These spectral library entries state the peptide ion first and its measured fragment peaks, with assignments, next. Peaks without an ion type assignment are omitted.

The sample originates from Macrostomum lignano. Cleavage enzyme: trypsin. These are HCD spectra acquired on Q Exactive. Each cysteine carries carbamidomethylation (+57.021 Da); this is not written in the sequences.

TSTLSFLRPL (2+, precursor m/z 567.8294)
120.081[56] Imm-F
161.092[37] a2
171.077[30] b2-H2O
187.144[49] internal TL-CO
189.087[22] b2
197.129[8] internal TL-H2O
201.124[11] internal LS
207.113[10] internal SF-CO
215.139[14] internal TL
229.155[42] y2
235.108[9] internal SF
272.124[43] b3-H2O
385.257[20] y3
498.340[29] y4
504.293[14] internal SFLR
645.409[36] y5
732.441[100] y6
845.527[29] y7
946.573[22] y8
Match probability: 0.99